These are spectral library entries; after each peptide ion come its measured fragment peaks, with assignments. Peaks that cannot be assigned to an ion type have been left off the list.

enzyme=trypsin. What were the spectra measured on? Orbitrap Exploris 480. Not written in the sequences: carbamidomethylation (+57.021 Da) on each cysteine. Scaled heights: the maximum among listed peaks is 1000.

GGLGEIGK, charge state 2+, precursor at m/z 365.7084
[
115.050: 68 = b2
129.102: 730 = y1-H2O
130.086: 184 = y1-NH3
147.113: 254 = y1
204.134: 260 = y2
228.135: 56 = b3
308.687: 58 = y6 2+
317.218: 214 = y3
446.260: 59 = y4
503.282: 1000 = y5
616.367: 121 = y6
]
Confidence in the match: very high

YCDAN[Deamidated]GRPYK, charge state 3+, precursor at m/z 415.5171
[
112.087: 33 = imm. R-NH3
129.102: 408 = y1-H2O
130.086: 189 = y1-NH3
133.043: 124 = imm. C(cam)
136.076: 1000 = imm. Y
147.113: 229 = y1
329.157: 29 = int(N[Deamidated]GR)
347.102: 36 = int(CDA)
407.230: 30 = y3
461.221: 33 = y8 2+
603.322: 186 = y5-NH3
620.351: 377 = y5
735.378: 637 = y6
806.415: 380 = y7
921.440: 101 = y8
1064.448: 70 = y9-NH3
1081.467: 116 = y9
]
Confidence in the match: very high

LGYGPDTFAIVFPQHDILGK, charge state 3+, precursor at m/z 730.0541
[
120.081: 294 = imm. F
129.102: 92 = y1-H2O
136.076: 686 = imm. Y
147.113: 53 = y1
171.113: 75 = b2
187.108: 298 = y2-NH3
204.135: 86 = y2
270.109: 60 = int(GPD)
314.135: 64 = int(PDT)
317.218: 62 = y3
478.203: 68 = int(PQHD)
532.238: 67 = int(PDTFA)
591.289: 87 = int(PQHDI)
645.326: 70 = int(PDTFAI)
682.388: 152 = y6
704.375: 97 = int(PQHDIL)
793.434: 44 = y14 2+
810.448: 51 = y7
904.418: 79 = b9-H2O
907.499: 1000 = y8
922.426: 70 = b9
1017.506: 61 = b10-H2O
1054.568: 673 = y9
1153.637: 431 = y10
1266.721: 212 = y11
1337.759: 243 = y12
1484.828: 59 = y13
1585.874: 169 = y14
1797.962: 111 = y16
1854.977: 122 = y17
]
Confidence in the match: very high